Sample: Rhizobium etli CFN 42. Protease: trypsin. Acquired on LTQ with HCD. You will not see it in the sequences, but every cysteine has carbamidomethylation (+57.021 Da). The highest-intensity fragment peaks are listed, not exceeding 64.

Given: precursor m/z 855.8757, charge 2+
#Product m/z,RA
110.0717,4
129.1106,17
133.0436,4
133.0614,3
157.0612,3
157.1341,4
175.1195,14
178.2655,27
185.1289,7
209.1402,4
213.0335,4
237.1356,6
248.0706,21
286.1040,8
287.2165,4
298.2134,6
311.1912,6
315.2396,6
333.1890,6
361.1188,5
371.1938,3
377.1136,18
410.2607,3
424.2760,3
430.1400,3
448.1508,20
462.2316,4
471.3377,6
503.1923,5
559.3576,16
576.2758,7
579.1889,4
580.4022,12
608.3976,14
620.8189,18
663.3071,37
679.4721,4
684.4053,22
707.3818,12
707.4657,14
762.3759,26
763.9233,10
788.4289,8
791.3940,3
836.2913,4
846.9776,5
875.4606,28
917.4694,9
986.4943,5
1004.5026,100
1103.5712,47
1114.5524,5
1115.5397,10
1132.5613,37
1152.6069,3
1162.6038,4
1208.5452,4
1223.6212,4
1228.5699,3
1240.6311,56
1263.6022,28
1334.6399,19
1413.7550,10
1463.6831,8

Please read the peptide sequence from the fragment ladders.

The precursor, m/z 855.8757 with charge state 2+, has neutral mass 1709.737 Da.

y series, read from the C-terminus, beginning at water plus a proton (19.018):
y1 175.1195: +156.1017 = R
y3 333.1890: +158.0695 = maybe A + S, or G + T; order not shown
y4 462.2316: +129.0426 = E
y5 576.2758: +114.0442 = N
y6 663.3071: +87.0313 = S
y7 762.3759: +99.0688 = V
y8 875.4606: +113.0847 = L/I
y9 1004.5026: +129.0420 = E
y10 1132.5613: +128.0587 = Q
y11 1263.6022: +131.0409 = M
y12 1334.6399: +71.0377 = A
y13 1463.6831: +129.0432 = E
From: last y ion; to: whole peptide (MH+); difference: 247.06 = maybe C(+57.02) + S; order not shown

b ladder, starting at 1.007 for a proton, read from the N-terminus:
b2 248.0706: +247.0633 = maybe C(+57.02) + S; order not shown
b3 377.1136: +129.0430 = E
b4 448.1508: +71.0372 = A
b5 579.1889: +131.0381 = M
b7 836.2913: +257.1024 = maybe A + W, or C(+57.02) + P, or E + Q; order not shown

These steps get as far as [247.0633]EAMQELVSNE[158.0695]R, leaving the gaps open. I and L are not distinguished.

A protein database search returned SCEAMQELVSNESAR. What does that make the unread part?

247.0633: SC[Carbamidomethyl], 247.063 by calculation
158.0695: SA, 158.069 by calculation
The peptide's calculated mass is 1709.735 Da.

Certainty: secure
Fragment annotation: y9 = 1004.50, y6 = 663.31, y10 = 1132.56, y8 = 875.46, y11 = 1263.60, y7 = 762.38, b2 = 248.07, b4 = 448.15, y12 = 1334.64, b3 = 377.11, y1 = 175.12, y10-NH3 = 1115.54, y13 = 1463.68, y5 = 576.28, y3 = 333.19, int CEA = 361.12, y9-H2O = 986.49, y10-H2O = 1114.55, imm. C(cam) = 133.04, b5 = 579.19, y4 = 462.23, b7 = 836.29, b4-H2O = 430.14, int QEL = 371.19